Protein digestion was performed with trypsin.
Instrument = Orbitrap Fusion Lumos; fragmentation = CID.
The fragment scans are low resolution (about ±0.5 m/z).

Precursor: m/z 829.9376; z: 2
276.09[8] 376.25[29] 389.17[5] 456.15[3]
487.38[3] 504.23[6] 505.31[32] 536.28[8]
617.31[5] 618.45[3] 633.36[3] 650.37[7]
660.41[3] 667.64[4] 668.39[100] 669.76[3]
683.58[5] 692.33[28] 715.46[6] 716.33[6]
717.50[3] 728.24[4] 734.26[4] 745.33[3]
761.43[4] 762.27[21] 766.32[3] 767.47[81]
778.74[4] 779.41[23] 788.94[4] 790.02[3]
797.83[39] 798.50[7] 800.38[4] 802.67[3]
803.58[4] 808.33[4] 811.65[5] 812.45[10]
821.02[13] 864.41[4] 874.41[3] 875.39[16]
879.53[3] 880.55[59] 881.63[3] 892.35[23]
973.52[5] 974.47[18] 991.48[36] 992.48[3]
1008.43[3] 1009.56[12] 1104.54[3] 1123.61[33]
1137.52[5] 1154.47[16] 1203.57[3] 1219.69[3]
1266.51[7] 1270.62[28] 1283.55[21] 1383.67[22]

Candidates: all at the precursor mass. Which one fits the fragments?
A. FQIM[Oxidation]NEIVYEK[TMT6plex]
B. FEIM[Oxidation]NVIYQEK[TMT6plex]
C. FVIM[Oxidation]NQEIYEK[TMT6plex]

Candidate A: FQIM[Oxidation]NEIVYEK[TMT6plex]. Compare the matched b and y ions: 19 for A, 7 for B and 8 for C.

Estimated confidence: 0.99
Assignments: {"y3": 668.39, "y4": 767.47, "y5": 880.55, "b8": 991.48, "y7": 1123.61, "y2": 505.31, "y1": 376.25, "y8": 1270.62, "y9^2": 692.33, "b7": 892.35, "b6": 779.41, "y9": 1383.67, "b10": 1283.55, "b6-NH3": 762.27, "b8-NH3": 974.47, "b7-NH3": 875.39, "b9": 1154.47, "precursor-H2O^2": 821.02, "y6": 1009.56, "b4": 536.28, "b2": 276.09, "b10-NH3": 1266.51, "b9-NH3": 1137.52, "b3": 389.17, "b8-H2O": 973.52, "b6-H2O": 761.43, "a7": 864.41, "y2-H2O": 487.38, "b5-NH3": 633.36, "y5+i": 881.63, "b7-H2O": 874.41}